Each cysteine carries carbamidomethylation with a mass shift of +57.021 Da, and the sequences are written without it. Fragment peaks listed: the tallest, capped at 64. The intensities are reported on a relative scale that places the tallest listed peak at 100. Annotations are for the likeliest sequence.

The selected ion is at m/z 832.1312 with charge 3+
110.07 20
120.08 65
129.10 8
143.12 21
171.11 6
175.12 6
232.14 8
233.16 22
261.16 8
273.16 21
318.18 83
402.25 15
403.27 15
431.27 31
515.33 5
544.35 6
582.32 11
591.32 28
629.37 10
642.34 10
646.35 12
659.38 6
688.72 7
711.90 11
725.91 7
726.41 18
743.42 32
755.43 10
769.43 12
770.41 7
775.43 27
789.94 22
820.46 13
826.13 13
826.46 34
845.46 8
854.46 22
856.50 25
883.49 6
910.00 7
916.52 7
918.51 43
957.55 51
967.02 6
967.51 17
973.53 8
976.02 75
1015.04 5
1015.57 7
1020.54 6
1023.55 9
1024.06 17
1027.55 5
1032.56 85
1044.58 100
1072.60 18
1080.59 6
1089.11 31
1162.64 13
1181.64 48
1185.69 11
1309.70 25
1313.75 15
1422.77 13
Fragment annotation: y1 (175.12), y2 (232.14), y4 (402.25), y5 (515.33), y6 (629.37), y7 (743.42), y8 (856.50), y9 (957.55), y10 (1044.58), y11 (1181.64), y11^2 (591.32), y12 (1309.70), y13 (1422.77), y13^2 (711.90), y15^2 (789.94), y16^2 (854.46), y17^2 (918.51), y18^2 (976.02), y19^2 (1032.56), y20^2 (1089.11), y20^3 (726.41), y21^2 (1162.64), y21^3 (775.43), b2 (171.11), b3 (318.18), b4 (431.27), b5 (544.35), b6 (659.38), b8 (916.52), b9 (973.53), b10 (1072.60), b11 (1185.69), b12 (1313.75), b13^2 (725.91), b14^2 (769.43), y10-NH3 (1027.55), y11-H2O^2 (582.32), y12-H2O^2 (646.35), y16-H2O^2 (845.46), y17-NH3^2 (910.00), y18-H2O^2 (967.02), y18-NH3^2 (967.51), y19-H2O^2 (1023.55), y19-NH3^2 (1024.06), y20-NH3^2 (1080.59), a2 (143.12), a4 (403.27), precursor-H2O^3 (826.13), precursor-NH3^3 (826.46), internal-LF-CO (233.16), internal-LF (261.16), imm(H) (110.07), imm(F) (120.08)
Shortlist: {"GLFIIDKEGVIQHSTINNLGIGR": "almost certain"}
Formula: C111H184N32O33
Cleavages seen: 20 of 22

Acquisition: The material is from Lathyrus oleraceus. Protein cleavage by trypsin. Which instrument? Orbitrap Eclipse.